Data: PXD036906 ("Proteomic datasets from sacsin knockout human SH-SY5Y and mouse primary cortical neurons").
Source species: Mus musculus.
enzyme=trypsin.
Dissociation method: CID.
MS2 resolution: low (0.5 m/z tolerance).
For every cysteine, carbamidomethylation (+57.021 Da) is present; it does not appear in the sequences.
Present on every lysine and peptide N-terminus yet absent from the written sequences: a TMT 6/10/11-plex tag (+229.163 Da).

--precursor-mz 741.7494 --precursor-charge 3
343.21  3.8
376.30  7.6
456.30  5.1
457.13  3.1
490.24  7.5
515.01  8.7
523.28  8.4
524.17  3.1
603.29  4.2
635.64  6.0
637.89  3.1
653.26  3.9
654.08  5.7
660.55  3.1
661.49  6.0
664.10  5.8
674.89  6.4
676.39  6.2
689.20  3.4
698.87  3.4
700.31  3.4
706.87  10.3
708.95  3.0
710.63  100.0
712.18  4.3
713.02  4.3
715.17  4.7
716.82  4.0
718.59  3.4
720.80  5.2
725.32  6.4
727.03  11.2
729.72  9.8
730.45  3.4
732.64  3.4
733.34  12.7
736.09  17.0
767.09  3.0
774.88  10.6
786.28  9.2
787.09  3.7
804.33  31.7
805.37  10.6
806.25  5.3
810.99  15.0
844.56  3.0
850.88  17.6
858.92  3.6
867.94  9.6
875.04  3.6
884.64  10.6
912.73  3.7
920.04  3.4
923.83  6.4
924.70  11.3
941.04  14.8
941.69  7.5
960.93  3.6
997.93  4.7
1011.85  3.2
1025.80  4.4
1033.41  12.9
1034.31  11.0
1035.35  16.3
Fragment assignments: 343.21 -> b1+; 376.30 -> y1+; 456.30 -> b2+; 490.24 -> y2+; 515.01 -> b7++; 603.29 -> b3+; 676.39 -> y3+; 700.31 -> b4+; 710.63 -> b10++; 736.09 -> precursor-H2O+++; 774.88 -> b11++; 786.28 -> y4-H2O+; 787.09 -> y4-H2O+ M+1; 804.33 -> y4+; 805.37 -> y4+ M+1; 810.99 -> y11++; 867.94 -> b12++; 884.64 -> y12++; 924.70 -> b13++; 941.04 -> y13++
Possible identities:
1) ILFPGRDYIDQWNK [0.99]
Formula: C99[13C]8H161N23[15N]2O26 | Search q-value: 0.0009